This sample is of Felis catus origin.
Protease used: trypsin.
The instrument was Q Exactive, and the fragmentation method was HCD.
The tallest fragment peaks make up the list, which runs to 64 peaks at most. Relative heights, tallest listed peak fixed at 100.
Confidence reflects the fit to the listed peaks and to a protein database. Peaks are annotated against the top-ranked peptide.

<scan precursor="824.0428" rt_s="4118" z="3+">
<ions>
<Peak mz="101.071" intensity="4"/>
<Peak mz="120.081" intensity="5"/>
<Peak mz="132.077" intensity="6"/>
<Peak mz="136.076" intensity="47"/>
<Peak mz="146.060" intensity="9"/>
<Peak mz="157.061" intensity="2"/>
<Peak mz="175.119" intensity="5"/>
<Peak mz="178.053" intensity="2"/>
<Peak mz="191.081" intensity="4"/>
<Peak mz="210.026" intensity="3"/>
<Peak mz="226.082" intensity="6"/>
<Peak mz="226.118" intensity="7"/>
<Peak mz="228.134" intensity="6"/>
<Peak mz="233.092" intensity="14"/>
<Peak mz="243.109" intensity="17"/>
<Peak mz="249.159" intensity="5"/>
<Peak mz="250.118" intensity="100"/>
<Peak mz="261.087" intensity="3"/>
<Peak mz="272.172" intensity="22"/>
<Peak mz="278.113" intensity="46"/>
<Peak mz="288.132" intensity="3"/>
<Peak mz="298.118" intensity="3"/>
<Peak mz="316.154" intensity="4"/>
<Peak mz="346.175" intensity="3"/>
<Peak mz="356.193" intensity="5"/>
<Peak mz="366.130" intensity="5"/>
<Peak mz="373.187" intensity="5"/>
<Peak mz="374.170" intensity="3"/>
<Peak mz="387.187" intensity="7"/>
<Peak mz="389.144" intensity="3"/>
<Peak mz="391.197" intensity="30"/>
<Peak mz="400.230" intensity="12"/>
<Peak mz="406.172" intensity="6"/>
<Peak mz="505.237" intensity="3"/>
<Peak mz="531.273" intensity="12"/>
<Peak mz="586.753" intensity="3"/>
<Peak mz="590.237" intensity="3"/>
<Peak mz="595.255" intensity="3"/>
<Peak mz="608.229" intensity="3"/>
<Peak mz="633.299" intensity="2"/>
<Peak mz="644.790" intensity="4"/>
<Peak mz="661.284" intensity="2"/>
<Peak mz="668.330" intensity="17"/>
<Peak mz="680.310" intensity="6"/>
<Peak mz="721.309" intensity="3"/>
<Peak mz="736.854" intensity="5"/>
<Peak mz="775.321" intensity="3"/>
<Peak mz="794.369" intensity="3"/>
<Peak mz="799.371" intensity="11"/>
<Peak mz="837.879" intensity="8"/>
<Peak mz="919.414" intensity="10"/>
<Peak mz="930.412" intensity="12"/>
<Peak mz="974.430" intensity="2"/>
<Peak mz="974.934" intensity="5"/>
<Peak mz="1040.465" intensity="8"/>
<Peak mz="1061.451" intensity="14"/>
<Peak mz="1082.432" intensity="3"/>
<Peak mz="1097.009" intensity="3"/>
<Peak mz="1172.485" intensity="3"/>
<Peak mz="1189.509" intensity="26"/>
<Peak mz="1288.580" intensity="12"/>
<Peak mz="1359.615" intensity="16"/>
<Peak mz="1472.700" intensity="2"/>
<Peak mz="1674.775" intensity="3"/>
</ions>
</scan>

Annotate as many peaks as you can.
y(1) at 175.119, y(2) at 272.172, y(3) at 400.230, y(4) at 531.273, y(5) at 668.330, y(6) at 799.371, y(7) at 930.412, y(8) at 1061.451, y(9) at 1189.509, y(9)++ at 595.255, y(10) at 1288.580, y(10)++ at 644.790, y(11) at 1359.615, y(11)++ at 680.310, y(12) at 1472.700, y(12)++ at 736.854, y(13)++ at 794.369, y(14)++ at 837.879, y(15)++ at 919.414, y(17)++ at 1040.465, y(18)++ at 1097.009, b(2) at 278.113, b(3) at 391.197, b(4) at 505.237, b(5) at 633.299, y(9)-NH3 at 1172.485, y(16)-H2O++ at 974.430, y(16)-NH3++ at 974.934, b(2)-NH3 at 261.087, b(3)-H2O at 373.187, b(3)-NH3 at 374.170, a(2) at 250.118, QP internal at 226.118, IN internal at 228.134, NQ internal at 243.109, INQ internal at 356.193, YSD internal at 366.130, SDIA internal at 387.187, NQY internal at 406.172, immonium Q at 101.071, immonium Y at 136.076

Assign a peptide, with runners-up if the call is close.
NYINQYSDIAVQMMMHMQPR
How sure: 99%